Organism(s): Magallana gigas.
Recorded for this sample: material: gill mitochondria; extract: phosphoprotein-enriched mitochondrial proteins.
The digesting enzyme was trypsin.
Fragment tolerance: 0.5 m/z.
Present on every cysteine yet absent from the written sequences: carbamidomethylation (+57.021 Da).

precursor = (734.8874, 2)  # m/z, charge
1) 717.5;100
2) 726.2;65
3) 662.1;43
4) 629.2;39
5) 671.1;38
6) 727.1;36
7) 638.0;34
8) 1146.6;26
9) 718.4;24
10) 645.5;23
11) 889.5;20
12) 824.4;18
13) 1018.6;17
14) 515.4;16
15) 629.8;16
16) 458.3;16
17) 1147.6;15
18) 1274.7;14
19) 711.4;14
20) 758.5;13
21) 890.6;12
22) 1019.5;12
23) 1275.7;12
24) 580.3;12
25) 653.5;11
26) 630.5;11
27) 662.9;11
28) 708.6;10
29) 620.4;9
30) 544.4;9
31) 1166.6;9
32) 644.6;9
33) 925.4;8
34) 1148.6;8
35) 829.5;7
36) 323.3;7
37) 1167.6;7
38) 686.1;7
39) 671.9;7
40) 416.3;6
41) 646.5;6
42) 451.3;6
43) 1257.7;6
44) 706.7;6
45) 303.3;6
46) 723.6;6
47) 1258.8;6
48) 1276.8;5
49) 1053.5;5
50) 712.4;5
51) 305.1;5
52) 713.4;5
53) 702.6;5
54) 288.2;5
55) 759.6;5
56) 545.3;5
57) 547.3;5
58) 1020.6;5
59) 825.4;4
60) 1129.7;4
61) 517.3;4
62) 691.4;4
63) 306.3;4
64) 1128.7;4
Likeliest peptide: GHQQEMLTQIRK, 99%
Mods: none; Monoisotopic mass: 1467.7616 Da; Precursor mass error: -0.9 ppm; Matched intensity: 52%; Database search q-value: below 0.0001; Residues whose order the peaks leave open: none
Peak assignments:
303.3 y2+
305.1 b3-H2O+
323.3 b3+
416.3 y3+
451.3 b4+
544.4 y4+
580.3 b5+
638.0 y10++
645.5 y5+
646.5 y5+ isotope
662.1 b11++
706.7 y11++
711.4 b6+
712.4 b6+ isotope
726.2 precursor-H2O++
758.5 y6+
759.6 y6+ isotope
824.4 b7+
825.4 b7+ isotope
889.5 y7+
890.6 y7+ isotope
925.4 b8+
1018.6 y8+
1019.5 y8+ isotope
1053.5 b9+
1128.7 y9-H2O+
1129.7 y9-NH3+
1146.6 y9+
1147.6 y9+ isotope
1166.6 b10+
1167.6 b10+ isotope
1257.7 y10-NH3+
1258.8 y10-NH3+ isotope
1274.7 y10+
1275.7 y10+ isotope